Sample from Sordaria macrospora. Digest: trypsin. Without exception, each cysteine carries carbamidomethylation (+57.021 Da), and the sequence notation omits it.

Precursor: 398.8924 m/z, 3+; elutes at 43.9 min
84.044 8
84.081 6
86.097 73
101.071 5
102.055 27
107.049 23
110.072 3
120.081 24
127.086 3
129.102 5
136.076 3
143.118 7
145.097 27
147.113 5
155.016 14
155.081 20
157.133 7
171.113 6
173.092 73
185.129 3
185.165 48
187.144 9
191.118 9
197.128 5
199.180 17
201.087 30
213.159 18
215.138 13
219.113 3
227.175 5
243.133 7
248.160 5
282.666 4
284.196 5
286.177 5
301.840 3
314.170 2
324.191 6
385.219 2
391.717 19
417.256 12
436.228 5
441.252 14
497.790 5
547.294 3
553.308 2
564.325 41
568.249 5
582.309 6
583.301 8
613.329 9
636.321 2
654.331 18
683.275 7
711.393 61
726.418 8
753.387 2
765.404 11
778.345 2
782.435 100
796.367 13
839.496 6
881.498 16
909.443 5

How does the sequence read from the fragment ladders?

The neutral mass is 1193.655 Da for the 3+ precursor at m/z 398.8924.

y series (read from the C-terminus; start 19.018, water plus a proton):
y1 147.113: +128.095 = K
y3 417.256: +270.143 = a mass that would fit N + R
y4 564.325: +147.069 = F
y5 711.393: +147.068 = F
y6 782.435: +71.042 = A
y7 881.498: +99.063 = V
Going from the last y ion to the whole peptide (MH+): 313.16 = an open gap

Reading from the N-terminal end, the b series starts at a proton (1.007):
b2 201.087: +200.080 = a mass that would fit A + E
b3 314.170: +113.083 = L/I

Combined: (200.080 Da)LVAFF(270.143 Da)K. These steps give only the mass of each gap. L = Leu or Ile.

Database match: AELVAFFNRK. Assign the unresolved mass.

AE weighs 200.080, for the gap of 200.080.
NR weighs 270.144, for the gap of 270.143.
Whole peptide: calculated 1193.656 Da, measured 1193.655.

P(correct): 99%
Marked peaks: 147.113 y1, 417.256 y3, 564.325 y4, 282.666 y4(2+), 711.393 y5, 782.435 y6, 391.717 y6(2+), 881.498 y7, 441.252 y7(2+), 497.790 y8(2+), 201.087 b2, 314.170 b3, 129.102 y1-H2O, 547.294 y4-NH3, 765.404 y6-NH3, 553.308 y9-H2O(2+), 613.329 b6-H2O, 173.092 a2, 286.177 a3, 143.118 internal VA-CO, 171.113 internal VA, 185.165 internal LV-CO, 191.118 internal AF-CO, 213.159 internal LV, 215.138 internal EL-CO, 219.113 internal AF, 243.133 internal EL, 284.196 internal LVA, 84.044 immonium E-H2O, 84.081 immonium K-NH3, 86.097 immonium L/I, 102.055 immonium E, 120.081 immonium F